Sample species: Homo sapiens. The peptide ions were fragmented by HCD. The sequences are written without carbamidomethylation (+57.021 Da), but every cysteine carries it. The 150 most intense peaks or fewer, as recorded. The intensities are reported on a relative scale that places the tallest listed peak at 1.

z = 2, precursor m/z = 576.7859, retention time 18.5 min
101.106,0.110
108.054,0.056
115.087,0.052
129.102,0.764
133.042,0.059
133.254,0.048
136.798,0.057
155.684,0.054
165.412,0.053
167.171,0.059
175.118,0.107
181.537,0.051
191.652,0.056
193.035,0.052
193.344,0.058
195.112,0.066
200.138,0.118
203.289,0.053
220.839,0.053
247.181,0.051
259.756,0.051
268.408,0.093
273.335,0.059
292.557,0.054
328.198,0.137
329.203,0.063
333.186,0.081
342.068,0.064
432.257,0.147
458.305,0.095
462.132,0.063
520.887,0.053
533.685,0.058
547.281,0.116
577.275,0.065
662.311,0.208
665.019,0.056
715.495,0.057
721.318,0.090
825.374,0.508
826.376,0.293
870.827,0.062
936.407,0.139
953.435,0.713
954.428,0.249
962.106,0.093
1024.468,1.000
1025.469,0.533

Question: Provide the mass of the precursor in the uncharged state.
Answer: First m/z − 1.00728, then × 2: 1151.557 Da.

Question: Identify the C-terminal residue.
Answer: Arginine (R).

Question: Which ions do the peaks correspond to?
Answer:
175.118: y1
333.186: y3
432.257: y4
547.281: y5
662.311: y6
825.374: y7
953.435: y8
1024.468: y9
200.138: b2
328.198: b3
721.318: b6
936.407: y8-NH3
101.106: a1
329.203: b3 M+1
826.376: y7 M+1
1025.469: y9 M+1

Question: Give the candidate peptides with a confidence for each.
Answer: KAQYDDVASR, probability 0.99

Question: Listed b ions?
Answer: b2, b3 and b6.